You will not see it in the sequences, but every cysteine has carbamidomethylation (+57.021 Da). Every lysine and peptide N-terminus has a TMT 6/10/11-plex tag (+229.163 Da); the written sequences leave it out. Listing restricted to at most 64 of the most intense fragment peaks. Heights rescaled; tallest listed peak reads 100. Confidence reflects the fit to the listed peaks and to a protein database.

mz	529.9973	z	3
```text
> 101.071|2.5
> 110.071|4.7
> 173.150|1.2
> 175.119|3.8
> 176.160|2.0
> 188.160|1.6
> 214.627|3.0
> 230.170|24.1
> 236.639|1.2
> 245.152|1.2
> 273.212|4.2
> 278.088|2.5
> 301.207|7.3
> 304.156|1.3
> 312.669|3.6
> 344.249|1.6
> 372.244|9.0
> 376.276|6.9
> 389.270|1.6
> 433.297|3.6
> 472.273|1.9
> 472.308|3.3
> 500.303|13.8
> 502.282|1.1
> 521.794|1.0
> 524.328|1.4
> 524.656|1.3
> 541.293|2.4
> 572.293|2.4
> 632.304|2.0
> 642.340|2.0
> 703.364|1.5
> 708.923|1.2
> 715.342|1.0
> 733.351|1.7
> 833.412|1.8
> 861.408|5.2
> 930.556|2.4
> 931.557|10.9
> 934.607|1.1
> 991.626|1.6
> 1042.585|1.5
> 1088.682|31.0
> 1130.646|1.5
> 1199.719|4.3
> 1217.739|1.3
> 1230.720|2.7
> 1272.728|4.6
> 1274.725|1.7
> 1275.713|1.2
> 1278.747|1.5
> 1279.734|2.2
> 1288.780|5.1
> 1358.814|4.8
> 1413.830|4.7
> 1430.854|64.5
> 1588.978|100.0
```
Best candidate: AAQPGSGKGK
ID confidence: almost certain
Modified residues: only the fixed ones | Molecular formula: C61[13C]12H125N16[15N]3O19 | Monoisotopic mass: 1586.9713 Da | Matched intensity: 30% | Species: Homo sapiens | Neutral mass: 1586.970 Da
Peak assignments: {"101.071": "imm(Q)", "230.170": "intact tag", "273.212": "a(1)+", "301.207": "b(1)+", "344.249": "a(2)+", "372.244": "b(2)+", "376.276": "y(1)+", "433.297": "y(2)+", "472.308": "a(3)+", "500.303": "b(3)+", "934.607": "y(5)+", "991.626": "y(6)+", "1088.682": "y(7)+", "1199.719": "y(8)-NH3+"}

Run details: This one is from Homo sapiens. Digestion of the proteins employed trypsin. MS instrument: Q Exactive HF-X. Multiply charged fragments may be listed at their singly charged m/z, since the data were charge-deconvoluted.